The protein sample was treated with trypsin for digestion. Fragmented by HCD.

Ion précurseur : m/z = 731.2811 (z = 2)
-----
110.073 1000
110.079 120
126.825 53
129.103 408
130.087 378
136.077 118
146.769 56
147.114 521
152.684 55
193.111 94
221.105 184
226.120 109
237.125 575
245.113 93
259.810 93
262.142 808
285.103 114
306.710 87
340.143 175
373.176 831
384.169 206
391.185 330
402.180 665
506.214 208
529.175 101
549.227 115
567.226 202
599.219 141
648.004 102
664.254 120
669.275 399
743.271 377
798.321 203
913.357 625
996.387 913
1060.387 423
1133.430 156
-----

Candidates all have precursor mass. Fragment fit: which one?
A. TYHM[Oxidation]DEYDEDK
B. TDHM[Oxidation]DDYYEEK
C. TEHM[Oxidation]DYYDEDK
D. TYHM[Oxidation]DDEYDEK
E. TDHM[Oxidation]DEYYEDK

Candidate A, TYHM[Oxidation]DEYDEDK. The b and y ions that match come to 9 for A, 2 for B, 5 for C, 7 for D and 3 for E.

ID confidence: very high
Peak identities:
ion	m/z
immonium H	110.07
y(1)-H2O	129.10
y(1)-NH3	130.09
immonium Y	136.08
y(1)	147.11
a(2)	237.13
y(2)-NH3	245.11
y(2)	262.14
int. HM[Oxidation]	285.10
y(3)-H2O	373.18
b(3)-H2O	384.17
y(3)	391.19
b(3)	402.18
y(4)	506.21
int. HM[Oxidation]DE	529.18
y(5)	669.28
y(6)	798.32
y(7)	913.36
y(8)-CH4SO	996.39
y(8)	1060.39